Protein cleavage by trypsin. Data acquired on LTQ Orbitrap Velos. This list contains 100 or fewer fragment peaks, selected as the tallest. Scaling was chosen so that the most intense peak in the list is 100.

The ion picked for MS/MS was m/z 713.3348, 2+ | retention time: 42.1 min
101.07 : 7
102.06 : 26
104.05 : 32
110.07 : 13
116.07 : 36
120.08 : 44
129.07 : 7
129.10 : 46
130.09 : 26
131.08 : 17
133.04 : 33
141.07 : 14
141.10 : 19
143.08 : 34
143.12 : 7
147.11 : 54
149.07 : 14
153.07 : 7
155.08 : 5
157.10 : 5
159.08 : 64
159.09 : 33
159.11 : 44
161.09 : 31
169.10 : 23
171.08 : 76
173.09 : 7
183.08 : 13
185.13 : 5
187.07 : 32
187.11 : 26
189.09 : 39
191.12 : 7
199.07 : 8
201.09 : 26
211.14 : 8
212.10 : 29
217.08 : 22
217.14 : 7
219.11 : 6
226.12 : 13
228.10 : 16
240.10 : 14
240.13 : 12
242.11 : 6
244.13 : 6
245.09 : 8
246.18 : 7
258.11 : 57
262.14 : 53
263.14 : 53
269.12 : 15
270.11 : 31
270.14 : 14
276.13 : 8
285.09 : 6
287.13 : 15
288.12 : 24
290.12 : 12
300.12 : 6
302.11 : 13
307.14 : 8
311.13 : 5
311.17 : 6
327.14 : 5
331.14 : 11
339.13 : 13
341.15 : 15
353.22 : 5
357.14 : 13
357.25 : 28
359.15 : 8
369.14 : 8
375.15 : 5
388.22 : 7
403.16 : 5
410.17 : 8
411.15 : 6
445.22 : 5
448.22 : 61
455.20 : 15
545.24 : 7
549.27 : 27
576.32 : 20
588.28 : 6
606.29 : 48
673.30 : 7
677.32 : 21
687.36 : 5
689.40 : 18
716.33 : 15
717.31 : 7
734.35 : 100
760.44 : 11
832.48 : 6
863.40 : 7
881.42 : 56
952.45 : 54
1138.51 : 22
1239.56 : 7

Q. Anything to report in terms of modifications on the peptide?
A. The answer is no.

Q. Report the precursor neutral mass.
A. 1424.655 Da [(m/z − 1.00728) × 2].

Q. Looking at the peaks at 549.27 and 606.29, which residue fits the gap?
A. For a gap of 57.02, the match is glycine (G), with residue mass 57.02.

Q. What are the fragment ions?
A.
m/z 102.06: imm(E)
m/z 120.08: imm(F)
m/z 129.10: y1-H2O+
m/z 130.09: y1-NH3+
m/z 147.11: y1+
m/z 159.09: imm(W)
m/z 159.11: a2+
m/z 169.10: b2-H2O+
m/z 187.11: b2+
m/z 240.10: int GEA-H2O
m/z 244.13: y2-H2O+
m/z 258.11: int GEA
m/z 262.14: y2+
m/z 270.11: int TGE-H2O
m/z 270.14: b3-H2O+
m/z 276.13: int AFG
m/z 287.13: int GAGT
m/z 288.12: int TGE
m/z 359.15: int TGEA
m/z 375.15: int STGE
m/z 403.16: int TWD
m/z 448.22: y3+
m/z 549.27: y4+
m/z 588.28: y5-H2O+
m/z 606.29: y5+
m/z 677.32: y6+
m/z 716.33: y7-H2O+
m/z 734.35: y7+
m/z 863.40: y8-H2O+
m/z 881.42: y8+
m/z 952.45: y9+
m/z 1138.51: y11+
m/z 1239.56: y12+

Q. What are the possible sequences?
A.
* VSTGEAFGAGTWDK (secure, 99%)

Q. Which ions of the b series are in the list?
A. b2.

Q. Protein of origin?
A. Polyunsaturated fatty acid lipoxygenase ALOX15B (ALOX15B, O15296), residues 8 to 21.

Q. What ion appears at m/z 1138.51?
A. Ion y11+ is the peak at m/z 1138.51: the last 11 residues (GEAFGAGTWDK), charge 1+.

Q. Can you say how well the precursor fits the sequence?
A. Using the theoretical m/z of 713.3359, one obtains an error of -1.5 ppm.